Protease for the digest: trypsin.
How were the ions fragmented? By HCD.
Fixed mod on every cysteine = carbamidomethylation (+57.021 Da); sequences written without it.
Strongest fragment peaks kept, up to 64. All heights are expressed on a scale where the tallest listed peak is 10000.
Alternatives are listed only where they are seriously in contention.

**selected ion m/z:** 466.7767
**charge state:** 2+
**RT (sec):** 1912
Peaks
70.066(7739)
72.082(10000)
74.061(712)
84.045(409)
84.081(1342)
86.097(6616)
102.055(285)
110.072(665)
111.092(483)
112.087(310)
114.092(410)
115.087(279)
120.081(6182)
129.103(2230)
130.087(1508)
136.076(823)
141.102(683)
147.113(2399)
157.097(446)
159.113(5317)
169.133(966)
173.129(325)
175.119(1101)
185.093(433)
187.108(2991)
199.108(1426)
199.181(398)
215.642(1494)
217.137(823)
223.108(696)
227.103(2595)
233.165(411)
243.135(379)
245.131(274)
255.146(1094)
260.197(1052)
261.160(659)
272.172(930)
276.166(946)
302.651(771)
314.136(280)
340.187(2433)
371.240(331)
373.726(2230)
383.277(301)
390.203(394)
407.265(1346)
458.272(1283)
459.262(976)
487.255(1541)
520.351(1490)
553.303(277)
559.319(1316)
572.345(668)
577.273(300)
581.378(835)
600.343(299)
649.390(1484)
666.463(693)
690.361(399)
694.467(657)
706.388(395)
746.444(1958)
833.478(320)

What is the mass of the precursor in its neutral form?
931.539 Da, i.e. (m/z − 1.00728) × 2.

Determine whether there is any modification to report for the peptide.
No modification to report.

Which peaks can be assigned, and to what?
70.066 immonium P; 72.082 immonium V; 84.045 immonium E-H2O; 84.081 immonium K-NH3; 86.097 immonium L/I; 102.055 immonium E; 120.081 immonium F; 129.103 y1-H2O; 130.087 y1-NH3; 147.113 y1; 157.097 internal SP-CO; 159.113 a2; 185.093 internal SP; 187.108 b2; 199.108 internal PE-CO; 227.103 internal PE; 233.165 internal LF-CO; 243.135 internal EL; 260.197 y2; 261.160 internal LF; 314.136 internal SPE; 340.187 internal PEL; 373.726 y6++; 390.203 internal ELF; 407.265 y3; 487.255 internal PELF; 520.351 y4; 600.343 internal PELFL; 649.390 y5; 746.444 y6; 833.478 y7

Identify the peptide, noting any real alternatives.
VSPELFLK
Assignment confidence: 99%

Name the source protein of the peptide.
Lysine--tRNA ligase (A0A068Y2T6), residues 273 to 280.

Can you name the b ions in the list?
b2.

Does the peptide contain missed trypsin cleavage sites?
It has none.

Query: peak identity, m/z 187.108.
The annotation at m/z 187.108 is b2, which stands for the first 2 residues (VS), charge 1+.